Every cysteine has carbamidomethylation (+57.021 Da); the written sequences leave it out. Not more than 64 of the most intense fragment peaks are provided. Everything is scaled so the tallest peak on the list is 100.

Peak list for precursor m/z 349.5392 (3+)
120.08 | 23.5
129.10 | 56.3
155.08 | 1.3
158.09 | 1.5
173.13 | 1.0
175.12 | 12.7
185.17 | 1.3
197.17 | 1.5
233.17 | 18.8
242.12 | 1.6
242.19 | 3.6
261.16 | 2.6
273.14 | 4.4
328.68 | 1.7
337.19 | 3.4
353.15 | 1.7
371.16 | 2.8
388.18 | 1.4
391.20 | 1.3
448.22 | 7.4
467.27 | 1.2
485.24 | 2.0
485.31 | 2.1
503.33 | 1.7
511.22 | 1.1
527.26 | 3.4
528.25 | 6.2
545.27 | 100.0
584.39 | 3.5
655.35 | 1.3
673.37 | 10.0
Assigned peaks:
  120.08 imm F
  155.08 internal PG
  158.09 y1-NH3
  175.12 y1
  233.17 a2
  242.12 internal PGS
  242.19 internal LK
  261.16 b2
  273.14 y5(2+)
  328.68 y6-NH3(2+)
  337.19 y6(2+)
  371.16 internal PGSE
  391.20 y3
  448.22 y4
  467.27 y8(2+)
  485.31 b4-NH3
  527.26 y5-H2O
  528.25 y5-NH3
  545.27 y5
  655.35 y6-H2O
  673.37 y6
Potential peptides:
- IFLKPGSER (99%)
PTMs: none
Molecular formula: C48H79N13O13
Explained intensity: 75%
Cleavages seen: 7 of 8
Observed mass: 1045.596 Da
Residues the ladder does not order: S7-E8

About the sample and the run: Species: Homo sapiens. Frag. method: HCD.